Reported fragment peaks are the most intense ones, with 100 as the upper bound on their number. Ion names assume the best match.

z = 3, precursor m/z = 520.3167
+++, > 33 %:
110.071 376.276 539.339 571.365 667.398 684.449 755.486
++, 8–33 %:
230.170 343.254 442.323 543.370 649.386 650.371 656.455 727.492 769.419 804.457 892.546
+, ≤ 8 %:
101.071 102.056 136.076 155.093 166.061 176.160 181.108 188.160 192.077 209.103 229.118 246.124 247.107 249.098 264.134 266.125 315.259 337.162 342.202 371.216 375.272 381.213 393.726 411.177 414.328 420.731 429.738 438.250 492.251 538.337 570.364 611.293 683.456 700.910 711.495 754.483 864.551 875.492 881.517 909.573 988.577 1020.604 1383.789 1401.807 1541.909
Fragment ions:
- 376.276: y(1) +K(+229.16)
- 539.339: y(2) +Y
- 667.398: y(3) +Q
- 804.457: y(4) +H
- 875.492: y(5) +A
- 438.250: y(5)^2
- 988.577: y(6) +L
- 343.254: b(1) +(+229.16)-L
- 442.323: b(2) +V
- 571.365: b(3) +E
- 684.449: b(4) +L
- 755.486: b(5) +A
- 892.546: b(6) +H
- 1020.604: b(7) +Q
- 649.386: y(3)-H2O
- 650.371: y(3)-NH3
- 429.738: y(5)-NH3^2
- 315.259: a(1)
- 414.328: a(2)
- 543.370: a(3)
- 656.455: a(4)
- 727.492: a(5)
- 864.551: a(6)
- 181.108: internal AH-CO
- 209.103: internal AH
- 229.118: internal VE
- 266.125: internal HQ
- 337.162: internal AHQ
- 342.202: internal VEL
- 101.071: immonium Q
- 102.056: immonium E
- 110.071: immonium H
- 136.076: immonium Y
- 230.170: cleaved tag
Possible sequences:
1. (+229.16)-LVELAHQYK(+229.16) (very strong)
Modifications: a TMT 6/10/11-plex tag on the N-terminus and a TMT 6/10/11-plex tag on K9
Elemental formula: C67[13C]8H121N15[15N]2O18
Precursor mass error: -0.1 ppm
Explained intensity: 89%
From protein: Apolipoprotein B-100 (APOB, P04114)
Protein positions: 2361-2369
Residues whose order the peaks leave open: none

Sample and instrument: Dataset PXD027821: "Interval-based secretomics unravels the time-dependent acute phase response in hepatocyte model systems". Sample source (organism): Homo sapiens. Recorded for this sample: material: secretome (cell culture supernatant). Peptides were generated by digestion with trypsin. The instrument was Q Exactive.